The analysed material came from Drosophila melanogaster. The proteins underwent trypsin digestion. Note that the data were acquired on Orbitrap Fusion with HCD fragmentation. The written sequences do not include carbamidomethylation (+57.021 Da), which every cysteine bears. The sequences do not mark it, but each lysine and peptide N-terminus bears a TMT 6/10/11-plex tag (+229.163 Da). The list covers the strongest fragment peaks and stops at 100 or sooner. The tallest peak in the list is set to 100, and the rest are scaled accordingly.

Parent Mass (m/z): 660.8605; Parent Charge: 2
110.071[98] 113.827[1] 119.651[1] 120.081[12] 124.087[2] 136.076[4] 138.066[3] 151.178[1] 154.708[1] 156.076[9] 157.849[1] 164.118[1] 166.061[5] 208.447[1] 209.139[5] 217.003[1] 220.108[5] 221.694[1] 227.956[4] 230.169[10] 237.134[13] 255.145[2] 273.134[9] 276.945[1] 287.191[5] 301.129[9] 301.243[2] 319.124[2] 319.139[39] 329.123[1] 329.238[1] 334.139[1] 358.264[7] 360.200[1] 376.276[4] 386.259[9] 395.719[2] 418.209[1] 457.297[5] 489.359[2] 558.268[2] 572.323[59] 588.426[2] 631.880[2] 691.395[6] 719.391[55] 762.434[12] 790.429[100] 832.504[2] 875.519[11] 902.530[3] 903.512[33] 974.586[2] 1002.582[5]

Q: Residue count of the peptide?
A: Number of residues: 10.

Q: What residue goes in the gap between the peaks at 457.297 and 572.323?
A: Gap 115.026: aspartate (D), residue mass 115.027.

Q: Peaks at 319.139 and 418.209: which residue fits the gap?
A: The gap amounts to 99.070; the matching residue is valine (V) at residue mass 99.068.

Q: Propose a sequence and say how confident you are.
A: GVADFAIVHY [0.99]

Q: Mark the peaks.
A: 110.071 (Imm-H); 120.081 (Imm-F); 136.076 (Imm-Y); 209.139 (int(VH-CO)); 230.169 (intact tag); 237.134 (int(VH)); 287.191 (b1); 301.129 (y2-H2O); 319.139 (y2); 334.139 (int(ADF)); 358.264 (a2); 386.259 (b2); 418.209 (y3); 457.297 (b3); 572.323 (b4); 691.395 (a5); 719.391 (b5); 762.434 (a6); 790.429 (b6); 875.519 (a7); 903.512 (b7); 974.586 (a8); 1002.582 (b8)

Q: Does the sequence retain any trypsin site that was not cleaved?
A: None.

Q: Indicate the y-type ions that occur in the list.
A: y2 and y3.

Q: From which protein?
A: Myosin heavy chain, non-muscle (zip, Q99323), residues 659 to 668; it is shared, with other genes numbering 2.

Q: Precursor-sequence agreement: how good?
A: Error in ppm: -0.9 (calculated m/z 660.8611).